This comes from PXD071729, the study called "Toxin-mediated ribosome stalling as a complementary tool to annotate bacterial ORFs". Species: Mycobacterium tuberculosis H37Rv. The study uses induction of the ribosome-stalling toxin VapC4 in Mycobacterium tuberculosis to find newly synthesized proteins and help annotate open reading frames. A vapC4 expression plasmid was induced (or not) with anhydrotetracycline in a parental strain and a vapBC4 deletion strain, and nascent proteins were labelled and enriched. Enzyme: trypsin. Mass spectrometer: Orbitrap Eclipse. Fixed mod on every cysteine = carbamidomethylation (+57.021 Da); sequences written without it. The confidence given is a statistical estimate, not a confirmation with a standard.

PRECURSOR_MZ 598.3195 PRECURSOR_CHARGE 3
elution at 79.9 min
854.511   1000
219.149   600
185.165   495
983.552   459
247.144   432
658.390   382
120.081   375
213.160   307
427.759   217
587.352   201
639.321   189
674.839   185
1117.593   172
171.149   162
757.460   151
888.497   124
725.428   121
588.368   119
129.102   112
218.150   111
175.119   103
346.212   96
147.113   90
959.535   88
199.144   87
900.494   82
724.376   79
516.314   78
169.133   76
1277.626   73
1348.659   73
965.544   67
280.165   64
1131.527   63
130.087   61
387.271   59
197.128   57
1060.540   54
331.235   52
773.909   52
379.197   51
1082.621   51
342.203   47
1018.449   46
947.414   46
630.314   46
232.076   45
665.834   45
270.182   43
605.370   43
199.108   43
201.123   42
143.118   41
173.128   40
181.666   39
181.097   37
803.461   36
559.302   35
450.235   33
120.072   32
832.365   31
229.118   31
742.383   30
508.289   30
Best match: VFVVACGTAYHSGLLAK [secure, 99%]
PTMs: only the fixed ones
Chemical formula: C82H129N21O22S
Monoisotopic mass: 1791.9342 Da
Precursor error: +1.4 ppm
Backbone bonds with an ion: 12 of 16
Protein: Glutamine--fructose-6-phosphate aminotransferase [isomerizing] (glmS, P9WN49)
Position in protein: 307-323
Organism: Mycobacterium tuberculosis
Explained peaks:
| m/z | ion |
|---|---|
| 120.08 | imm. F |
| 129.10 | y1-H2O |
| 130.09 | y1-NH3 |
| 147.11 | y1 |
| 171.15 | int(VV-CO) |
| 199.14 | int(VV) |
| 201.12 | y2-NH3 |
| 218.15 | y2 |
| 219.15 | a2 |
| 232.08 | int(AC) |
| 247.14 | b2 |
| 270.18 | int(VVA) |
| 331.24 | y3 |
| 346.21 | b3 |
| 516.31 | b5 |
| 559.30 | y11^2 |
| 588.37 | y6 |
| 630.31 | y12-H2O^2 |
| 639.32 | y12^2 |
| 665.83 | y13-H2O^2 |
| 674.84 | y13^2 |
| 724.38 | y14^2 |
| 725.43 | y7 |
| 773.91 | y15^2 |
| 888.50 | y8 |
| 959.54 | y9 |
| 1117.59 | y11 |
| 1277.63 | y12 |
| 1348.66 | y13 |
Another precursor seems to contribute: IVEPVAAELVR [z=2] - y1 175.12, b2 213.16, b3 342.20, y3 387.27, y5 587.35, y6 658.39, y7 757.46, y8 854.51, y9 983.55, y10 1082.62